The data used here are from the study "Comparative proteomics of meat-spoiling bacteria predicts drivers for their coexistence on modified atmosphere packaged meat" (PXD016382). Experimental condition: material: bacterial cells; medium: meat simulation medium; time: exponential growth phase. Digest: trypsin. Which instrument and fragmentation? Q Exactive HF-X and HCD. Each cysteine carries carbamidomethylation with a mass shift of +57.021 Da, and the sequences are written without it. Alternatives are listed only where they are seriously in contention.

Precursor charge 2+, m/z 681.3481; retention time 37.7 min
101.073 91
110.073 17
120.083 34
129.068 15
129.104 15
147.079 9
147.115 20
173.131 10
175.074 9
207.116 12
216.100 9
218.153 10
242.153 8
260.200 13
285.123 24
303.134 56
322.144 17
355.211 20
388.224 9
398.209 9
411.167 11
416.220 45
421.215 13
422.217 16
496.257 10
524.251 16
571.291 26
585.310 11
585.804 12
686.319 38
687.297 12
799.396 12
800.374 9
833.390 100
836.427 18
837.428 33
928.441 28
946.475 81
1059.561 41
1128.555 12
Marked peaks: 101.07 Q immonium; 110.07 H immonium; 120.08 F immonium; 129.10 y1-H2O; 147.08 a2; 147.12 y1; 175.07 b2; 216.10 internal SQ; 218.15 y2; 242.15 internal QL; 285.12 b3-H2O; 303.13 b3; 355.21 y3; 388.22 a4; 398.21 b4-H2O; 416.22 b4; 571.29 y5; 585.31 y10-H2O++; 585.80 y10-NH3++; 686.32 y6; 833.39 y7; 946.48 y8; 1059.56 y9
Possible identities:
- SSQLLFDSEHAK: 99%
Modifications: none
Molecular formula: C59H92N16O21
Mass error: +14.2 ppm
Share of listed intensity explained: 73%
Backbone bonds with an ion: 9 of 11
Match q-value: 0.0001
Protein: Alpha-glycerophosphate oxidase (RAK27_15370, A0AAW9JXK7)
Protein positions: 500-511
Protein's organism: Carnobacterium maltaromaticum
Precursor neutral mass: 1360.682 Da
Residues whose order the peaks leave open: S8-E9
Probably co-isolated: FSSIEETSYTAK (2+), giving 322.14 b3; 799.40 y7; 928.44 y8; 1128.56 y10